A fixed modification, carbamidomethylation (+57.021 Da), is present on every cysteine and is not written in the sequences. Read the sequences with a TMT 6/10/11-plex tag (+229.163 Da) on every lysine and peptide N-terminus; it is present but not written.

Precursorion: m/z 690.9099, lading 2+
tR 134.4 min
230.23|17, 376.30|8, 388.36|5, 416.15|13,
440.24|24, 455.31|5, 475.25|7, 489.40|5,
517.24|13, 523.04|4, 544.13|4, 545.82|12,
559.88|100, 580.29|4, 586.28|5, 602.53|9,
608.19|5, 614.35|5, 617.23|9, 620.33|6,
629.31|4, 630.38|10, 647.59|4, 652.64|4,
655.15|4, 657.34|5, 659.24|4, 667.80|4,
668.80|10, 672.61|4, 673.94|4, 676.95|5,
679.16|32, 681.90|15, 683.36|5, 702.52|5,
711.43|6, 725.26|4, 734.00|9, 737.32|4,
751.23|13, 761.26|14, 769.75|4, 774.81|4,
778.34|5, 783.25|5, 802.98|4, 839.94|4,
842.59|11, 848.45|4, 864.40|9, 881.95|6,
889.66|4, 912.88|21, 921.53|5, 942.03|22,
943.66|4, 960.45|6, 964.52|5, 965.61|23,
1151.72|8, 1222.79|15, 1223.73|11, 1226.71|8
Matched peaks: 620.33: y3, 751.23: y4, 376.30: y4++, 864.40: y5, 965.61: y6, 416.15: b1, 517.24: b2, 630.38: b3, 761.26: b4, 559.88: b5++, 388.36: a1, 489.40: a2, 602.53: a3 or y3-H2O, 681.90: prec-H2O++
ID: WTLMKPF
Posterior probability: 98%
Other candidates: n/a
Calculated mass: 1379.8041 Da
Share of listed intensity explained: 40%
Bond coverage: 5 of 6
Measured neutral mass: 1379.805 Da
Peptide ends: one end was not made by the enzyme

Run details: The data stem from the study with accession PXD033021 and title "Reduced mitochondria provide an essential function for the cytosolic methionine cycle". Sample species: Paratrimastix pyriformis. Sample conditions: material: cells; tmt channels: differential centrifugation subcellular fractions (LOPIT). Enzyme: trypsin. Measured on Orbitrap Fusion (CID). MS2 resolution: low (0.5 m/z tolerance).